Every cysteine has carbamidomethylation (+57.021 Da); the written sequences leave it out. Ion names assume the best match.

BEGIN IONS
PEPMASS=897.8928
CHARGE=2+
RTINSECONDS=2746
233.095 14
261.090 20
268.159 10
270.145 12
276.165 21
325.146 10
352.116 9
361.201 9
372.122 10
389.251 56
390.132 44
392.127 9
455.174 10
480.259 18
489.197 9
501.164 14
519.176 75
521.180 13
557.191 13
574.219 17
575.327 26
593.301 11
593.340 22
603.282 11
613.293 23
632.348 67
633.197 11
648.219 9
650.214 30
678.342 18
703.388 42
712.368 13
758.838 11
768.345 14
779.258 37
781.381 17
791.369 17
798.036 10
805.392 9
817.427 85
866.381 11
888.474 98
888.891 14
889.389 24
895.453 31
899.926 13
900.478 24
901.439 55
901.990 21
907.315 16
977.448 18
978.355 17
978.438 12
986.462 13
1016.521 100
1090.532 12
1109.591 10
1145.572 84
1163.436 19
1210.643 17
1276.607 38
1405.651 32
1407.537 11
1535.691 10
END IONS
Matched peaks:
ion	m/z
a2	233.095
b2	261.090
y2	276.165
b3-H2O	372.122
y3	389.251
b3	390.132
b4-H2O	501.164
b4	519.176
y4	575.327
y5	632.348
b5	650.214
y6	703.388
y13-H2O^2	758.838
b6	779.258
y7	817.427
y8	888.474
p-H2O^2	888.891
p-NH3^2	889.389
b7	907.315
b8	978.355
y9	1016.521
y10	1145.572
b10	1163.436
y11	1276.607
y12	1405.651
Proposed sequence: MEEEMEQANAGWLTR
Probability correct: 99%
Elemental formula: C74H115N21O27S2 | Theoretical neutral mass: 1793.7713 Da | Precursor mass error: -0.1 ppm | Backbone bonds with an ion: 12 of 14 | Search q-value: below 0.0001

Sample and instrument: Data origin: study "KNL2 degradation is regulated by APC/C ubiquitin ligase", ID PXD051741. Sampled organism(s): Arabidopsis thaliana. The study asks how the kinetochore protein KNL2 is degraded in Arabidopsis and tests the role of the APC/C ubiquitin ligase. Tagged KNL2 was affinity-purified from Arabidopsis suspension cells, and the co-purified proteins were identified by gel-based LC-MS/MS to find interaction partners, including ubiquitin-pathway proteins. Experimental condition: extract: IgG bead affinity purification, in-gel tryptic digest. Proteolytic enzyme: trypsin. Instrument | maXis.